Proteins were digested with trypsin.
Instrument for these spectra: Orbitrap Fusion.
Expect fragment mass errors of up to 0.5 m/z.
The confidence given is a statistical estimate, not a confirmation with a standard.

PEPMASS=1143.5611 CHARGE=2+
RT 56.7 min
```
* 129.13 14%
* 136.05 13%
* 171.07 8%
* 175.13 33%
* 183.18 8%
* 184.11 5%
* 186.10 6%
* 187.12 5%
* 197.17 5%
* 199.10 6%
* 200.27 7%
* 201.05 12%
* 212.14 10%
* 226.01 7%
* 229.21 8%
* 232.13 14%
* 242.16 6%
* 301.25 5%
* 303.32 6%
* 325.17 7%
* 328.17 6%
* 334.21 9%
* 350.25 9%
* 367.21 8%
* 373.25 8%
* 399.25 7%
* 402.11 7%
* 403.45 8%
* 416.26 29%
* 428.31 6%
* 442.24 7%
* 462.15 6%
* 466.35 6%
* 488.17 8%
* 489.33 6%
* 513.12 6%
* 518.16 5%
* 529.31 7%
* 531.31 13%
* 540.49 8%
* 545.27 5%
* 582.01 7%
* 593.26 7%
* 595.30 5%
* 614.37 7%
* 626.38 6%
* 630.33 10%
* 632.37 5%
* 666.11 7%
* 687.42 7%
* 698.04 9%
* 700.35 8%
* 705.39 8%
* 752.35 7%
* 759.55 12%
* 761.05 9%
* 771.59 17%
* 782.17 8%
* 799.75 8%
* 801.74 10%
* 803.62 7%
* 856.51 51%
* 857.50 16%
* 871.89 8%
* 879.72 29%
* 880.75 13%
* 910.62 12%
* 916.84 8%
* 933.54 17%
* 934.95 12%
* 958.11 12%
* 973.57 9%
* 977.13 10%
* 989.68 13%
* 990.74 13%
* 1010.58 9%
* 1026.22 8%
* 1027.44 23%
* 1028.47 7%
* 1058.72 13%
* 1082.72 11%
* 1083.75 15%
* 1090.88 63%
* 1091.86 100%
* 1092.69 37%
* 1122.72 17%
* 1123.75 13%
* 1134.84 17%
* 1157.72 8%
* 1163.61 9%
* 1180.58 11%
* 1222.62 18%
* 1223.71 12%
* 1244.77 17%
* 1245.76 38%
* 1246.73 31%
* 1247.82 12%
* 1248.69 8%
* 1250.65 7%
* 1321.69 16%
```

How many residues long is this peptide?
It contains 21 residues.

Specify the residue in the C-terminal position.
Arginine, i.e. R.

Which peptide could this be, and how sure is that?
VAYSPNLGYVHNDPEVDAAVR (99%)

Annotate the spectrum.
856.51 (y8); 175.13 (y1); 416.26 (y4); 1222.62 (y11); 771.59 (y14++); 933.54 (y17++); 1134.84 (parent-H2O++); 1321.69 (y12); 857.50 (y8 13C); 136.05 (imm Y); 1058.72 (y19++); 531.31 (y5); 1223.71 (y11 13C); 759.55 (y7); 977.13 (y18++); 630.33 (y6); 334.21 (b3); 171.07 (b2); 399.25 (y4-NH3); 614.37 (b6-H2O); 328.17 (y3-NH3); 518.16 (b5); 632.37 (b6)

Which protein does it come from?
amidase (MSMEI_2437, I7FBM2), residues 258 to 278.

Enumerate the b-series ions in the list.
b2, b3, b5 and b6.

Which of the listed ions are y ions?
y1, y4, y5, y6, y7, y8, y11, y12, y14, y17, y18 and y19.

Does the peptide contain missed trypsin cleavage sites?
No missed cleavages.